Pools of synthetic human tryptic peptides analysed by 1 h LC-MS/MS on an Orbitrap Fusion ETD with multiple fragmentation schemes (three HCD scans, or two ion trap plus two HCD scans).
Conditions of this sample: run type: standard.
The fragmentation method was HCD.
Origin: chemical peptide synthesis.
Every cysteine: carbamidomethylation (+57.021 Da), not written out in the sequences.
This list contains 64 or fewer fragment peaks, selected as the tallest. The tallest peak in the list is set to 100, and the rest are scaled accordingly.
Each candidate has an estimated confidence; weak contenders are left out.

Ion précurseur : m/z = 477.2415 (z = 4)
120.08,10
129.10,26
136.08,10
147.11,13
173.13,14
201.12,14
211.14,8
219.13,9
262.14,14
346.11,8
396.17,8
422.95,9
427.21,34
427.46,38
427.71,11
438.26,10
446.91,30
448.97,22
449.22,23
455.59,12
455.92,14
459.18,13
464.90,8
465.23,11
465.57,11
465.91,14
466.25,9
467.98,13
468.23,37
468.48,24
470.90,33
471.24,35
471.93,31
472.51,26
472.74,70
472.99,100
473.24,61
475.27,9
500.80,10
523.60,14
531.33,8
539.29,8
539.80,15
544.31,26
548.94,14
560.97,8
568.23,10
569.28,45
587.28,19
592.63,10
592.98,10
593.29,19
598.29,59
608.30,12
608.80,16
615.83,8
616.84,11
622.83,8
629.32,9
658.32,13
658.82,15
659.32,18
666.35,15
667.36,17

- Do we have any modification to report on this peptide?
  No, none to report.

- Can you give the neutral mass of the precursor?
  It comes to 1904.937 Da, via (m/z − 1.00728) × 4.

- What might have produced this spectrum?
  LSHDDNHSVLRQLEDK [98%]

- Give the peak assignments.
  129.10 y1-H2O, 147.11 y1, 173.13 a2, 201.12 b2, 262.14 y2, 427.21 y14++++, 427.46 y14++++ isotope, 446.91 y11+++, 448.97 y15++++, 449.22 y15++++ isotope, 468.23 b12+++, 472.74 p-H2O++++, 472.99 p-NH3++++, 473.24 p-NH3++++ isotope, 500.80 y8++, 523.60 y13+++, 544.31 y9++, 548.94 b14+++, 568.23 b5, 569.28 y14+++, 587.28 b15+++, 598.29 y15+++